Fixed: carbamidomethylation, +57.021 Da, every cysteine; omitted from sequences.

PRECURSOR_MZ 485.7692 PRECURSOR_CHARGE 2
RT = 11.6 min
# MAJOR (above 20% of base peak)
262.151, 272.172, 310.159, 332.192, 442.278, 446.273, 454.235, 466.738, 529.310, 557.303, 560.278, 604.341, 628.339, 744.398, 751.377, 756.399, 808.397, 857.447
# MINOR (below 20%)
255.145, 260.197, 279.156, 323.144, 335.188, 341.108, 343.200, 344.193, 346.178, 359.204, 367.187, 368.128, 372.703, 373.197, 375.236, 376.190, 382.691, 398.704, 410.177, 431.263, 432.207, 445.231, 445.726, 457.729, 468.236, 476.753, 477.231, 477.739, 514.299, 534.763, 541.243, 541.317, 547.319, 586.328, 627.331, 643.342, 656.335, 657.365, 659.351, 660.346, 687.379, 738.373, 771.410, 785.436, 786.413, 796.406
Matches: {"IAEQGLSPR": "90%"}
Mods: none
Elemental formula: C41H71N13O14
Precursor mass error: -0.5 ppm
Matched intensity: 10%
Cleavages seen: 6 of 8
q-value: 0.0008
Protein: Methyltransferase (HNV28_01820, A0A7Y4ID53)
Protein positions: 201-209
Taxon: Myxococcus xanthus
Observed mass: 969.524 Da
Assignments:
255.145,y2-NH3
272.172,y2
359.204,y3
529.310,y5
657.365,y6
786.413,y7
857.447,y8
Likely interfering peptide: YGM(+15.99)GTAISR/2 at m/z 486.23, with y2 262.151, b3 368.128, y3 375.236, y4 446.273, y5 547.319, y6 604.341, y7 751.377, y8 808.397

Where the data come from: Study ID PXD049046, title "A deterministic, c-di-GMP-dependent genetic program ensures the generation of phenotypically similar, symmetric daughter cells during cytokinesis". Sample from Myxococcus xanthus. Sample details: material: cells; treatment: biotin 100 µM and cephalexin 35 µg/ml; time: 4 h; medium: 1% CTT liquid medium; extract: streptavidin enrichment of biotinylated proteins, on-bead tryptic digest. Peptides were generated by digestion with trypsin. Run on Orbitrap Exploris 480, fragmented with HCD.